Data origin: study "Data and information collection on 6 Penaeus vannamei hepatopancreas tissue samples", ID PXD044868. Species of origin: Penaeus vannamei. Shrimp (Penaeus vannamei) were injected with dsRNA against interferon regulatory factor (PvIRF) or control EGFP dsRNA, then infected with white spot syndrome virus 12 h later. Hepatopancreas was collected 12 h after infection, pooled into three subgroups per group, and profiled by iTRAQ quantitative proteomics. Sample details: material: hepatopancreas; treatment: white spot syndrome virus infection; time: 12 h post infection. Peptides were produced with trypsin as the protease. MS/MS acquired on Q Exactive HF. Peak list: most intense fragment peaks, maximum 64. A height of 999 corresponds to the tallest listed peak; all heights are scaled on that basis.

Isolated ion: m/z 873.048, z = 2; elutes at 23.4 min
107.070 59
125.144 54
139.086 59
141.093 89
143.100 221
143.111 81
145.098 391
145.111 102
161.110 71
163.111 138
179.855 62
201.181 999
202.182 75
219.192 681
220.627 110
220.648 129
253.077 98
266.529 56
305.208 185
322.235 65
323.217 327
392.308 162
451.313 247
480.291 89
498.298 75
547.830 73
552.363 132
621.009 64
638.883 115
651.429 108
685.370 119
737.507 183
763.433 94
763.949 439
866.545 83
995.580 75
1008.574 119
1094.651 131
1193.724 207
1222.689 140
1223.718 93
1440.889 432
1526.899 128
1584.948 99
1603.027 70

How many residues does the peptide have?
It contains 7 residues.

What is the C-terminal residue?
Lysine, K.

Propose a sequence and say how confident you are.
[iTRAQ8plex]-K[iTRAQ8plex]EEVVTK[iTRAQ8plex]
Match confidence: 99%

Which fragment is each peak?
451.313,y1
552.363,y2
651.429,y3
1008.574,y6
737.507,b1
866.545,b2
995.580,b3
1094.651,b4
547.830,b4 2+
1193.724,b5
638.883,b6-H2O 2+
305.208,whole tag

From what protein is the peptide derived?
Putative microtubule-associated protein futsch (C7M84_015400, A0A3R7SM39), residues 1198 to 1204; the same sequence is also encoded elsewhere (other genes: 1).

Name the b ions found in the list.
b1, b2, b3, b4 and b5.

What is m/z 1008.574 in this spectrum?
m/z: 1008.574 | Ion: y6 | Description: the last 6 residues (EEVVTK), charge 1+